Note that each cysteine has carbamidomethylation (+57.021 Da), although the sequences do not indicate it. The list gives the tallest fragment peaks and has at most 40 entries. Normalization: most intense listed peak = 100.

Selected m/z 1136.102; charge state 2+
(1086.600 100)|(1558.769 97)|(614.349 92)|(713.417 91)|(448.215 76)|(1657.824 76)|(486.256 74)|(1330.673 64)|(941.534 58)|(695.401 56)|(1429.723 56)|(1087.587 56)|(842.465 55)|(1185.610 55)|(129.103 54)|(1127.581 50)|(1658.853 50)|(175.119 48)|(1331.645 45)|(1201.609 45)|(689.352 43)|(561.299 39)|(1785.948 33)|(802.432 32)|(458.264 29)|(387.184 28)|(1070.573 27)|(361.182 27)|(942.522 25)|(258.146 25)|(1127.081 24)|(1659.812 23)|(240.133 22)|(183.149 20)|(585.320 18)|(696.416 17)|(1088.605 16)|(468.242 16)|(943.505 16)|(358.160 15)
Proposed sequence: KEEVKVEVEDGNILQISGER [confident, 99%]
Calculated mass: 2270.1754 Da; Bonds covered: 15 of 19; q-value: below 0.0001; Precursor neutral mass: 2270.189 Da
Fragment ions:
y1	175.119
b2-H2O	240.133
b2	258.146
int(EEV)	358.160
y3	361.182
b3	387.184
y4	448.215
a4	458.264
b4-H2O	468.242
b4	486.256
y5	561.299
b5	614.349
y6	689.352
b6-H2O	695.401
b6	713.417
y7	802.432
b7	842.465
b8	941.534
b9	1070.573
y10	1086.600
p-H2O^2	1127.081
p-NH3^2	1127.581
b10	1185.610
y11	1201.609
y12	1330.673
y13	1429.723
y14	1558.769
y15	1657.824
y16	1785.948

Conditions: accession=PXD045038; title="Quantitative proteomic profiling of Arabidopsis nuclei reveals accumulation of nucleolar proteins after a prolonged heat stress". The sample under study is from Arabidopsis thaliana. Sample conditions: strain: Col-0; material: seedling nuclei; time: 15-day-old seedlings; medium: MS medium with 1% sucrose; extract: nuclear protein extract. Protein digestion was performed with trypsin. MS used: Q Exactive Plus.